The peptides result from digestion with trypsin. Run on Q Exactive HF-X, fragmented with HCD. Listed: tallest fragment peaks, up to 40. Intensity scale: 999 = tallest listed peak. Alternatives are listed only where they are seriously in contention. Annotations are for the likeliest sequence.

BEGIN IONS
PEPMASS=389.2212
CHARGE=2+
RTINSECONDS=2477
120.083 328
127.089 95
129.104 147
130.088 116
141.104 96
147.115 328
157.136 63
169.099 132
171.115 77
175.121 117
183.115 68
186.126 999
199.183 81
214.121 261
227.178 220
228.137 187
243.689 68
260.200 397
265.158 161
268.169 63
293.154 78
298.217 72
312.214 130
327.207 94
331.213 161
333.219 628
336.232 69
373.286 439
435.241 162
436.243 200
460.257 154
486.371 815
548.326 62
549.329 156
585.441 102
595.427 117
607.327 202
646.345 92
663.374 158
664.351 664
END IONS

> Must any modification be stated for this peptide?
Modifications to report: none.

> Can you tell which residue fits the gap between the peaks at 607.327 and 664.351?
The interval measures 57.024 and matches glycine (G), residue mass 57.021.

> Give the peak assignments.
175.12 [y1 +R], 331.21 [y3 +VG], 460.26 [y4 +E], 607.33 [y5 +F], 664.35 [y6 +G], 171.12 [b2 +IG], 646.35 [y6-H2O], 120.08 [Imm-F]

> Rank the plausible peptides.
IGFEVGR [confident]

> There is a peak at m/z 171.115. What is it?
At m/z 171.115 the ion is b2, which denotes the first 2 residues (IG), charge 1+.